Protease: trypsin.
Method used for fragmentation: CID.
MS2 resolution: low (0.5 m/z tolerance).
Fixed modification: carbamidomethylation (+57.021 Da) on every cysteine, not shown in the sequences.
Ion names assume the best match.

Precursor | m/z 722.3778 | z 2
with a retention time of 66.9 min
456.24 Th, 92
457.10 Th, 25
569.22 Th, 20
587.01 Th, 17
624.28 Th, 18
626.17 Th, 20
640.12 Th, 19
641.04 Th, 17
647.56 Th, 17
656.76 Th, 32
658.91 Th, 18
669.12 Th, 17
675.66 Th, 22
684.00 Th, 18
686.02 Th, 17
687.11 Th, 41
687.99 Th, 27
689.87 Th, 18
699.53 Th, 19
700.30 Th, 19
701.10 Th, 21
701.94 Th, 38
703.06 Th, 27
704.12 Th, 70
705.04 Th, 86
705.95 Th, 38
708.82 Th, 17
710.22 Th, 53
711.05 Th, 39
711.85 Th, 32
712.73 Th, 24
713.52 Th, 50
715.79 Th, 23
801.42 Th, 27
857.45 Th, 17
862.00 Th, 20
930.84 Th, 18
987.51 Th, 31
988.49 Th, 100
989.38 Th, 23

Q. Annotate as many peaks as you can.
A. 456.24 y4 | 569.22 y5 | 801.42 y7 | 987.51 y9 | 988.49 b9 | 857.45 b8-H2O | 713.52 precursor-H2O^2 | 989.38 b9 M+1

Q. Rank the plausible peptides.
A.
  DEVIGETMIPLAR: very high, 99%

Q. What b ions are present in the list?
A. b9.